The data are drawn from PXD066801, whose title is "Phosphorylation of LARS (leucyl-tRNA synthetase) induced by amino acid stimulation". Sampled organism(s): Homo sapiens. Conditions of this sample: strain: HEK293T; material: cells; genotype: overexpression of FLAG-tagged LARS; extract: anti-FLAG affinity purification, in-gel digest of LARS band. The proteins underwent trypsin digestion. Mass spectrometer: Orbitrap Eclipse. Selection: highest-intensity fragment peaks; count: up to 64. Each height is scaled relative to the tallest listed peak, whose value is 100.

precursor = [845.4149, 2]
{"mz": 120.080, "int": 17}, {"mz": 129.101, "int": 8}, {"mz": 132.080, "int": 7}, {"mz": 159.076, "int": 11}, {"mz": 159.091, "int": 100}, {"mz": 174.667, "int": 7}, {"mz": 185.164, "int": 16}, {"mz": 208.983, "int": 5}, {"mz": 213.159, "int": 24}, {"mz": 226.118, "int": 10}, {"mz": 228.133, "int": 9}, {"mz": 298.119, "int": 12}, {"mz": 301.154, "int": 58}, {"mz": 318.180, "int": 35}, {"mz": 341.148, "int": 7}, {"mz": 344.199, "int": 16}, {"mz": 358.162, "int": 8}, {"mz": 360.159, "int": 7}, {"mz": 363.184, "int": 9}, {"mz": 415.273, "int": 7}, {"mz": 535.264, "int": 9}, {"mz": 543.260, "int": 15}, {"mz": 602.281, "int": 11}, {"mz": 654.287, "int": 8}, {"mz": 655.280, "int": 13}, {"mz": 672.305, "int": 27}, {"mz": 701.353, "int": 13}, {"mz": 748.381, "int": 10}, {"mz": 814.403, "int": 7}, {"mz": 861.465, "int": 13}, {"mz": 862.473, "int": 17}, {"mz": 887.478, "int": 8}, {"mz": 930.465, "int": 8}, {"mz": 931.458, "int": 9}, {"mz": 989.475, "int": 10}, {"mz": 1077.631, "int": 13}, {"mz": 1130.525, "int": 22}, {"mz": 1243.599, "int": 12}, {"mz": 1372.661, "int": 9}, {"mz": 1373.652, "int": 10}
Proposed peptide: VLMVEEPSMNLEWL
ID confidence: good
Next best: -
Calculated mass: 1688.8154 Da
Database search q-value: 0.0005
Protein match: Cytochrome c oxidase subunit 1 (MT-CO1, P00395)
Position in protein: 482-495
Annotation:
{"mz": 120.080, "int": 17} "?", {"mz": 129.101, "int": 8} "?", {"mz": 132.080, "int": 7} "?", {"mz": 159.076, "int": 11} "?", {"mz": 159.091, "int": 100} "Imm-W", {"mz": 174.667, "int": 7} "?", {"mz": 185.164, "int": 16} "a(2)", {"mz": 208.983, "int": 5} "?", {"mz": 213.159, "int": 24} "b(2)", {"mz": 226.118, "int": 10} "?", {"mz": 228.133, "int": 9} "int NL", {"mz": 298.119, "int": 12} "?", {"mz": 301.154, "int": 58} "?", {"mz": 318.180, "int": 35} "y(2)", {"mz": 341.148, "int": 7} "?", {"mz": 344.199, "int": 16} "b(3)", {"mz": 358.162, "int": 8} "int VEE", {"mz": 360.159, "int": 7} "int MVE", {"mz": 363.184, "int": 9} "?", {"mz": 415.273, "int": 7} "?", {"mz": 535.264, "int": 9} "?", {"mz": 543.260, "int": 15} "int PSMNL", {"mz": 602.281, "int": 11} "?", {"mz": 654.287, "int": 8} "?", {"mz": 655.280, "int": 13} "?", {"mz": 672.305, "int": 27} "int PSMNLE", {"mz": 701.353, "int": 13} "b(6)", {"mz": 748.381, "int": 10} "?", {"mz": 814.403, "int": 7} "?", {"mz": 861.465, "int": 13} "?", {"mz": 862.473, "int": 17} "?", {"mz": 887.478, "int": 8} "?", {"mz": 930.465, "int": 8} "?", {"mz": 931.458, "int": 9} "?", {"mz": 989.475, "int": 10} "y(8)", {"mz": 1077.631, "int": 13} "?", {"mz": 1130.525, "int": 22} "b(10)", {"mz": 1243.599, "int": 12} "b(11)", {"mz": 1372.661, "int": 9} "b(12)", {"mz": 1373.652, "int": 10} "b(12) 13C"